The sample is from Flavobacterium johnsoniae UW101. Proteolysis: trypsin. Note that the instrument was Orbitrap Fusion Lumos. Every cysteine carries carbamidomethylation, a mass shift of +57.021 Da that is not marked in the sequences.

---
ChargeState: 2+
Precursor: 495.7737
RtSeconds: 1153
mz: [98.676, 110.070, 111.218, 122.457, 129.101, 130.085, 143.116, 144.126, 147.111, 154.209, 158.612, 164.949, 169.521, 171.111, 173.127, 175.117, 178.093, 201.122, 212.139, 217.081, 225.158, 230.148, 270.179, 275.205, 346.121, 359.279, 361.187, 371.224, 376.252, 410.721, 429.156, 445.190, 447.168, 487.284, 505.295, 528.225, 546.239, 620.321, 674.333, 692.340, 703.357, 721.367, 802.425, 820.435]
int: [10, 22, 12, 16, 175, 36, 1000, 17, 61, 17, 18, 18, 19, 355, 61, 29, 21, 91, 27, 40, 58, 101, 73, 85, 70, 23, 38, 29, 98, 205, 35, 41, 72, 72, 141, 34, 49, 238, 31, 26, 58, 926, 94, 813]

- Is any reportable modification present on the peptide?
  Nope.

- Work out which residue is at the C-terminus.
  Lysine (K)

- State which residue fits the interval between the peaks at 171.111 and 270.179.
  They sit 99.068 apart, and that matches valine (V) (residue mass 99.068).

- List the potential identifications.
  #1 GIVTDETKK, probability 99%

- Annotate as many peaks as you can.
  y1-H2O (129.101); y1-NH3 (130.085); a2 (143.116); y1 (147.111); b2 (171.111); int VT-CO (173.127); int VT (201.122); int TK-H2O (212.139); int TD (217.081); int TK (230.148); b3 (270.179); y2 (275.205); int TDE (346.121); y6^2+ (361.187); b4 (371.224); y3 (376.252); y7^2+ (410.721); int VTDE (445.190); int TDET (447.168); y4-H2O (487.284); y4 (505.295); y5 (620.321); y6-H2O (703.357); y6 (721.367); y7-H2O (802.425); y7 (820.435)

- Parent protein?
  Aspartate racemase (Fjoh_2497, A5FH02), residues 168 to 176.

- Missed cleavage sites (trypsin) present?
  Cleavage was missed after K8, for a total of 1.

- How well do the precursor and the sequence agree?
  -6.5 ppm, based on a calculated m/z of 495.7769.